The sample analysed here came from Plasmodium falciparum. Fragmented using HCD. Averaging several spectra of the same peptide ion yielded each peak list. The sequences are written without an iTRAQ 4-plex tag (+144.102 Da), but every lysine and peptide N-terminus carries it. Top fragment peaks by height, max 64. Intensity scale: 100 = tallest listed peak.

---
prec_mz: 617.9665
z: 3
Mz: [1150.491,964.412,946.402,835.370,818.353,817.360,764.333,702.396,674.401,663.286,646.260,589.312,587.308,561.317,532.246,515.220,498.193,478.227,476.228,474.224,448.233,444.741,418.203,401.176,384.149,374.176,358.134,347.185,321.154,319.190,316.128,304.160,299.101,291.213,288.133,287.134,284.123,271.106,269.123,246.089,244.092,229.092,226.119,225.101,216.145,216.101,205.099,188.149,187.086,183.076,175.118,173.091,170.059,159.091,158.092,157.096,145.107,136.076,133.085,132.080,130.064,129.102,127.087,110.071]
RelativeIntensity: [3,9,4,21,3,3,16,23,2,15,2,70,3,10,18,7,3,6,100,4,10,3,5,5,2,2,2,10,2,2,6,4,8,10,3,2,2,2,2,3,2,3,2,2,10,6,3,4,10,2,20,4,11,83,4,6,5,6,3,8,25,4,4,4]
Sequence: AMEIIWEATMNNER - high
Modified residues: only the fixed ones
Molecular formula: C76[13C]3H126N21[15N]O25S2
Calculated monoisotopic mass: 1850.8777 Da
Explained intensity: 79%
Backbone bonds with an ion: 13 of 13
Order not fixed by the main ion series: none
Explained peaks: tag ion = 145.11, y1-17 = 158.09, immonium W = 159.09, AT internal = 173.09, y1 = 175.12, a1 = 188.15, NE-28 internal = 216.10, b1 = 216.15, NN internal = 229.09, NE internal = 244.09, MN internal = 246.09, y2-17 = 287.13, WE-28 internal = 288.13, y2 = 304.16, WE internal = 316.13, a2 = 319.19, b2 = 347.19, NNE internal = 358.13, MEI internal = 374.18, y3-17 = 401.18, y3 = 418.20, a3 = 448.23, b3 = 476.23, y4-17 = 515.22, y4 = 532.25, a4 = 561.32, b4 = 589.31, y5-17 = 646.26, y5 = 663.29, a5 = 674.40, b5 = 702.40, y6 = 764.33, y7-18 = 817.36, y7-18+i = 818.35, y7 = 835.37, y8-18 = 946.40, y8 = 964.41, y9 = 1150.49